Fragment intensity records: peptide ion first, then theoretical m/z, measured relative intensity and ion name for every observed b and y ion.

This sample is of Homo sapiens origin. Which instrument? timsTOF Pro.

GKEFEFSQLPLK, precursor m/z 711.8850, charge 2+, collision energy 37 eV
591.277|100 (b(5))
470.334|78 (y(4))
315.166|70 (b(3))
462.235|67 (b(4))
1108.604|64 (y(9))
685.424|53 (y(6))
357.250|49 (y(3))
1237.646|48 (y(10))
738.346|45 (b(6))
832.493|31 (y(7))
953.436|30 (b(8))
961.535|28 (y(8))
598.392|20 (y(5))
825.378|16 (b(7))

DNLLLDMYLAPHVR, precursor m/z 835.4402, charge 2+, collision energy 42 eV
855.484|100 (y(7))
978.460|84 (b(8))
456.245|83 (b(4))
579.336|67 (y(5))
684.356|64 (b(6))
569.329|64 (b(5))
411.246|59 (y(3))
1101.551|57 (y(9))
230.077|54 (b(2))
692.420|52 (y(6))
815.397|51 (b(7))
1214.635|46 (y(10))
1327.719|46 (y(11))
508.299|41 (y(4))
986.524|41 (y(8))
343.161|37 (b(3))
1440.803|26 (y(12))

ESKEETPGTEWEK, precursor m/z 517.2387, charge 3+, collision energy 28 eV
846.399|100 (y(7))
749.346|91 (y(6))
704.310|87 (b(6))
702.302|71 (b(12)(2+))
591.277|67 (y(4))
603.270|62 (y(10)(2+))
276.155|61 (y(2))
474.219|61 (b(4))
603.262|61 (b(5))
692.325|56 (y(5))
462.235|55 (y(3))
345.177|53 (b(3))
1088.474|49 (b(10))
346.666|47 (y(5)(2+))
710.833|46 (y(12)(2+))
423.703|41 (y(7)(2+))
1076.490|36 (y(9))

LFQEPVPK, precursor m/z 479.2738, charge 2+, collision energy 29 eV
440.287|100 (y(4))
844.456|86 (y(7))
244.166|75 (y(2))
518.261|55 (b(4))
389.218|49 (b(3))
714.382|48 (b(6))
697.388|46 (y(6))
569.329|43 (y(5))
615.314|20 (b(5))

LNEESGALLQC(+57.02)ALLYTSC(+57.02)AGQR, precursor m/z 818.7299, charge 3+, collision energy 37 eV
360.199|100 (y(3))
927.478|42 (b(9))
942.410|41 (y(8))
678.299|36 (y(6))
1055.494|35 (y(9))

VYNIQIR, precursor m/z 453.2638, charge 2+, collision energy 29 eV
643.389|100 (y(5))
806.452|84 (y(6))
263.139|78 (b(2))
529.346|53 (y(4))
416.262|39 (y(3))
288.203|37 (y(2))